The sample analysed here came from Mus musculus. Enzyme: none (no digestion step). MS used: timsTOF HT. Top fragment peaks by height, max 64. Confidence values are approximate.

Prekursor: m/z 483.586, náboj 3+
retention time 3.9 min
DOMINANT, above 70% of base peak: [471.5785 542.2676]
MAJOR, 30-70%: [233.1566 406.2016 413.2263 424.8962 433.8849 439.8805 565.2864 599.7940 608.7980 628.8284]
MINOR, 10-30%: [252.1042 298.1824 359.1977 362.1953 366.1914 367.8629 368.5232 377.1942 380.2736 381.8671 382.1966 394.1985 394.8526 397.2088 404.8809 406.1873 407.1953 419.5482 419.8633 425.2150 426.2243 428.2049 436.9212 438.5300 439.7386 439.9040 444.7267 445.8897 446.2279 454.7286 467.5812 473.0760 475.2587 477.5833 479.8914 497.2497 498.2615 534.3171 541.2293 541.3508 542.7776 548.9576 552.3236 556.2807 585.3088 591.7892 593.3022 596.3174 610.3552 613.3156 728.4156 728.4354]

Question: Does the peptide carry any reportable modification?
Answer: No, there is none to report.

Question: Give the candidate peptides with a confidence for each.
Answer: RNAAEAKHNHSTL, 95%

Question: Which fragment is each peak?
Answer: 362.1953: b7-H2O(2+), 413.2263: b4, 439.7386: b8(2+), 477.5833: prec-H2O(3+), 542.2676: b5, 556.2807: b10-H2O(2+), 565.2864: b10(2+), 585.3088: a6, 599.7940: b11-H2O(2+), 608.7980: b11(2+), 613.3156: b6

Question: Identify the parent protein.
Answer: Nicotinamide/nicotinic acid mononucleotide adenylyltransferase 1 (Nmnat1, Q9EPA7), residues 273 to 285; it is shared, with other genes numbering 1.

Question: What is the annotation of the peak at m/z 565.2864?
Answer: The peak at m/z 565.2864 comes from b10(2+), that is, the first 10 residues (RNAAEAKHNH), charge 2+.

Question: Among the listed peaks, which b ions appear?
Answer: b4, b5, b6, b8, b10 and b11.